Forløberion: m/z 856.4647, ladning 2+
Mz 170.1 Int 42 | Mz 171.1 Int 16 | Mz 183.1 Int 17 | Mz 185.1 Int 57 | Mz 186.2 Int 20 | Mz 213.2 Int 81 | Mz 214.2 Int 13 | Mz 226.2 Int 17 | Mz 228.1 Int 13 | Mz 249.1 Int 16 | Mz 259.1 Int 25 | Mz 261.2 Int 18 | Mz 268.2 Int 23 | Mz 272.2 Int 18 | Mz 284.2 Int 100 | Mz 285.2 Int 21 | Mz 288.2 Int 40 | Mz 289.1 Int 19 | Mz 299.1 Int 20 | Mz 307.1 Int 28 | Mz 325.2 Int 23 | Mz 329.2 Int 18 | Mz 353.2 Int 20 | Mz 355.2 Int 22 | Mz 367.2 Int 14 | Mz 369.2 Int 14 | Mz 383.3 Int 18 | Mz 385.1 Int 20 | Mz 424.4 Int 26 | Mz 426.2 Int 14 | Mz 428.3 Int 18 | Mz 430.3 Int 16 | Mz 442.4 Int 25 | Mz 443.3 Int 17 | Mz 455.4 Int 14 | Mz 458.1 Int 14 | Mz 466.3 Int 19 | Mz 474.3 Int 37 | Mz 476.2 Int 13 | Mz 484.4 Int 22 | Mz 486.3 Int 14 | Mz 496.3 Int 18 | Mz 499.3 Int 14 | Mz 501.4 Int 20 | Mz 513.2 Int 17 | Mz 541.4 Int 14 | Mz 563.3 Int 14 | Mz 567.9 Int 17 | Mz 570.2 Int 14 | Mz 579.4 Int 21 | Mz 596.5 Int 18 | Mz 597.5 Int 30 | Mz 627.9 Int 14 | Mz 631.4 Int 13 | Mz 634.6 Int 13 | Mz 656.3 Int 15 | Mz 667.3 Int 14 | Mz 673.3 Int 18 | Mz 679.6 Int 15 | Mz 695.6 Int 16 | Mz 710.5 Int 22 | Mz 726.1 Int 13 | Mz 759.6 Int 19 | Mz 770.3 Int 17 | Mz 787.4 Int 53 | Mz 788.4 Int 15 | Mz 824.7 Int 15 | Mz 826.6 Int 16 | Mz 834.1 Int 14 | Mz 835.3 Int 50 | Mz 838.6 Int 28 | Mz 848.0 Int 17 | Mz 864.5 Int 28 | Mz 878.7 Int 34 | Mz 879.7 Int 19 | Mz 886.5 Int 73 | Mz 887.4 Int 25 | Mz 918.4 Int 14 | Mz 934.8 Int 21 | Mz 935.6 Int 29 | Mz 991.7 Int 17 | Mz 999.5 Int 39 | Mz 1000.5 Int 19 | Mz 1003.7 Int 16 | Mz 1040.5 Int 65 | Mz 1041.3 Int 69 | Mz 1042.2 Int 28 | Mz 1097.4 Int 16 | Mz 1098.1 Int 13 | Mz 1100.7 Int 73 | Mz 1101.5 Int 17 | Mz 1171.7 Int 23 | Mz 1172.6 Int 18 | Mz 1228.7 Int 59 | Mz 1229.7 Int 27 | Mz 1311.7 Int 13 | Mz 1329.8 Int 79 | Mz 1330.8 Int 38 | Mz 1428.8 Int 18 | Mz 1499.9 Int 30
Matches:
1) VIAVTGATLVNDDS[-18.0106]LNK (80%)
2) something else (20%)
Neutral mass: 1710.915 Da
Fragment annotation:
m/z 261.2: y2
m/z 443.3: y4
m/z 673.3: y6
m/z 787.4: y7
m/z 886.5: y8
m/z 999.5: y9
m/z 1100.7: y10
m/z 1171.7: y11
m/z 1228.7: y12
m/z 1329.8: y13
m/z 1428.8: y14
m/z 1499.9: y15
m/z 213.2: b2
m/z 284.2: b3
m/z 383.3: b4
m/z 484.4: b5
m/z 541.4: b6
m/z 826.6: b9
m/z 656.3: y6-NH3
m/z 770.3: y7-NH3
m/z 1311.7: y13-H2O
m/z 466.3: b5-H2O
m/z 185.1: a2
m/z 355.2: a4
m/z 788.4: y7 M+1
m/z 887.4: y8 M+1
m/z 1000.5: y9 M+1
m/z 1101.5: y10 M+1
m/z 1172.6: y11 M+1
m/z 1229.7: y12 M+1
m/z 1330.8: y13 M+1

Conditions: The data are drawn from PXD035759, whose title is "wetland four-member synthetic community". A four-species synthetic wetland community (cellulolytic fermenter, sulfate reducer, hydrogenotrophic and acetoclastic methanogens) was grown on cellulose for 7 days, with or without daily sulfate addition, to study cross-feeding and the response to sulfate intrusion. Sample conditions: organism: Ruminiclostridium cellulolyticum + Desulfovibrio vulgaris + Methanospirillum hungatei + Methanosaeta concilii; strain: H10 + Hildenborough + JF-1 + GP6; material: cells (quad-culture cell pellet); medium: modified VM medium with 10 g/L cellulose. Digestion protease: trypsin. These are HCD spectra acquired on LTQ Orbitrap Elite. Expect fragment mass errors of up to 0.5 m/z.